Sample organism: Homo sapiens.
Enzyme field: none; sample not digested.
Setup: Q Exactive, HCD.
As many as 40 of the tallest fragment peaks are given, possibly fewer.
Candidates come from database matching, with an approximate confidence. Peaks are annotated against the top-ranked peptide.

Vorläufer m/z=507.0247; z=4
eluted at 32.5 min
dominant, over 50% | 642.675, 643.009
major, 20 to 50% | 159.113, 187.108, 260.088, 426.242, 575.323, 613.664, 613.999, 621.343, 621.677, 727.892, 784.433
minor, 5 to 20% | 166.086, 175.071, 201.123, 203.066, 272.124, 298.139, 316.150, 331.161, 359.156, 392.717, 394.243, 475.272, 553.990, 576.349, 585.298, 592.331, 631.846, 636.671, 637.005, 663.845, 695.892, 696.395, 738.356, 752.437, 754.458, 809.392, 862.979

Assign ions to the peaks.
ion	m/z
a2	159.11
y2-H2O	175.07
b2	187.11
int. SDG	260.09
int. DGV	272.12
a4	331.16
b4	359.16
y7-CH4SO^2	394.24
y7^2	426.24
y15^3	575.32
y5	576.35
y16^3	613.66
y16^3 13C	614.00
y11-CH4SO^2	631.85
y17^3	642.68
y17^3 13C	643.01
y11^2	663.85
y12-CH4SO^2	695.89
y12-CH4SO^2 13C	696.40
y12^2	727.89
y13-CH4SO^2	752.44
y13^2	784.43

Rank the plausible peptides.
  VSDGVIKVFNDM[Oxidation]KVRKSS (near certain, 99%)

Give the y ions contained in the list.
y5, y7, y11, y12, y13, y15, y16 and y17.

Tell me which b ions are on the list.
b2 and b4.

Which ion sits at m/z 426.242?
m/z 426.242 is due to y7^2, that is, the last 7 residues (MKVRKSS), charge 2+.